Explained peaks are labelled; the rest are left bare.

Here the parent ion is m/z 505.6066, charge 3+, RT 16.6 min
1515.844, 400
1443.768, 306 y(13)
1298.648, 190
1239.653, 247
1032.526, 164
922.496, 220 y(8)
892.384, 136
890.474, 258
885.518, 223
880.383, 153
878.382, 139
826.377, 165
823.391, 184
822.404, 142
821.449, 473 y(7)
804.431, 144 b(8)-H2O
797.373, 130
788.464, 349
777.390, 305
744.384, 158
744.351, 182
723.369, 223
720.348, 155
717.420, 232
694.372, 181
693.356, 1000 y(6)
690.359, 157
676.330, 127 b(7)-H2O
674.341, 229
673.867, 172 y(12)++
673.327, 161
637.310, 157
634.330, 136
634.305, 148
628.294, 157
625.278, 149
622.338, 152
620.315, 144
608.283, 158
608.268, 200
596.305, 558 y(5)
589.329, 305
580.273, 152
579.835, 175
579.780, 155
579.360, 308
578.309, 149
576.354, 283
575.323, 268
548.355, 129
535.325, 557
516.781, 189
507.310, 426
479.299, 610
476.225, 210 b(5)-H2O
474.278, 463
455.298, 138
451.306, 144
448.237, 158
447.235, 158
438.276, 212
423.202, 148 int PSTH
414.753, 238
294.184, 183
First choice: APSTHVTKPSFSQK, very likely
PTMs: none; Elemental formula: C67H107N19O21; Calculated monoisotopic mass: 1513.7889 Da; Share of listed intensity explained: 22%; Precursor neutral mass: 1513.798 Da; Residues the ladder does not order: S3-V6, S10-K14

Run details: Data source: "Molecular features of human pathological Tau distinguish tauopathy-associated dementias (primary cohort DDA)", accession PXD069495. The sample originates from Homo sapiens. Experimental condition: material: cerebral cortex; clinical group: chronic traumatic encephalopathy; extract: sarkosyl-insoluble fraction. The protein sample was treated with trypsin for digestion. Spectrometer: timsTOF Pro.